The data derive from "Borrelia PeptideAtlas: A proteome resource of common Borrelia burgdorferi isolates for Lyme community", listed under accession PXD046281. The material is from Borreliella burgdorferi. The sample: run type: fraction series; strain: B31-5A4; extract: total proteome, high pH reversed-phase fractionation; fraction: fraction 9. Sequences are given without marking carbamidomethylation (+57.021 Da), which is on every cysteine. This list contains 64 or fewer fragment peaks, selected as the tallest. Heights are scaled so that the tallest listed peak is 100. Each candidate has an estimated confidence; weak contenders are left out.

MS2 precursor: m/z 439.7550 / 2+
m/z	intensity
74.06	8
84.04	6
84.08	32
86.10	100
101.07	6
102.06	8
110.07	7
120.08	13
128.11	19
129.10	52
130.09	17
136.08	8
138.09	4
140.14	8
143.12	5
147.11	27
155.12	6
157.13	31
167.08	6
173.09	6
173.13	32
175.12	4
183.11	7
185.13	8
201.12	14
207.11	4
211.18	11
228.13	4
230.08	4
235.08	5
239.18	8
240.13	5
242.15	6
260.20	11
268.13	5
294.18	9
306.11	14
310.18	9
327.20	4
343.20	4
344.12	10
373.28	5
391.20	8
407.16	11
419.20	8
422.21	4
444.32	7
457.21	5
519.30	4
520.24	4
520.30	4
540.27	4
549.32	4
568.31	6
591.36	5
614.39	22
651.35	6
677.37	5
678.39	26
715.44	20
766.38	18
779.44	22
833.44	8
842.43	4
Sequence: VTSM(+15.99)AILK
Match probability: 99%
Chemical formula: C38H71N9O12S
Precursor error: +1.3 ppm
Explained intensity: 58%
Precursor neutral mass: 877.495 Da
Matched peaks:
- y1, 147.11
- y2, 260.20
- y3, 373.28
- y4, 444.32
- y5, 591.36
- y6, 678.39
- y7, 779.44
- b2, 201.12
- y1-H2O, 129.10
- y1-NH3, 130.09
- y6-CH4SO, 614.39
- y7-CH4SO, 715.44
- b2-H2O, 183.11
- a2, 173.13
- internal SM(+15.99)A, 306.11
- internal TSM(+15.99)A, 407.16
- internal SM(+15.99)AI, 419.20
- imm. T, 74.06
- imm. K-NH3, 84.08
- imm. L/I, 86.10